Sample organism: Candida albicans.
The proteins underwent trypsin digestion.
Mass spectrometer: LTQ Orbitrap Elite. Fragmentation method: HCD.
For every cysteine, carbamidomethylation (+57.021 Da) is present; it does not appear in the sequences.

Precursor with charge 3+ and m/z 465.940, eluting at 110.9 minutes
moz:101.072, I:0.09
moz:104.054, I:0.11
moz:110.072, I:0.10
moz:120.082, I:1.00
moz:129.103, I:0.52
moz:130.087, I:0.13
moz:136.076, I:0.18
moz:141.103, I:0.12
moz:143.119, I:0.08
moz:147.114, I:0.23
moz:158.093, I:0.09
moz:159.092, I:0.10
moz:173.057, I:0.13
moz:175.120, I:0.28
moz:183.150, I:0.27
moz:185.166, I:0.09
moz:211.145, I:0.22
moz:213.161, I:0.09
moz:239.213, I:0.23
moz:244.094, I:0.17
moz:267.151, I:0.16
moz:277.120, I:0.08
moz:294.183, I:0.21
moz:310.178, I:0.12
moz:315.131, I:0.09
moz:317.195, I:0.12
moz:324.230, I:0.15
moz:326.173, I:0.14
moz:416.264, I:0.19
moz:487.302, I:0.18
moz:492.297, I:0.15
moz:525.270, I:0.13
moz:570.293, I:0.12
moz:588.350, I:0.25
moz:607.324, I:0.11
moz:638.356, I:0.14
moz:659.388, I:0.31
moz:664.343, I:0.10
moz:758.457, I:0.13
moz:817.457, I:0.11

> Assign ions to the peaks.
659.39 y7, 175.12 y1, 588.35 y6, 416.26 y4, 487.30 y5, 244.09 b3, 324.23 int PIL, 638.36 b7, 525.27 b6, 173.06 b2, 758.46 y8, 317.20 y3, 315.13 b4, 158.09 y1-NH3

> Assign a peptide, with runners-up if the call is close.
N[+0.9840]GAAPILVATAVAAR
Chance of being right: 98%

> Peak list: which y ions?
y1, y3, y4, y5, y6, y7 and y8.

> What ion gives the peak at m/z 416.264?
You are looking at y4 at m/z 416.264, which corresponds to the last 4 residues (VAAR), charge 1+.

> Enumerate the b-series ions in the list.
b2, b3, b4, b6 and b7.

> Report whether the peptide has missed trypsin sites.
No.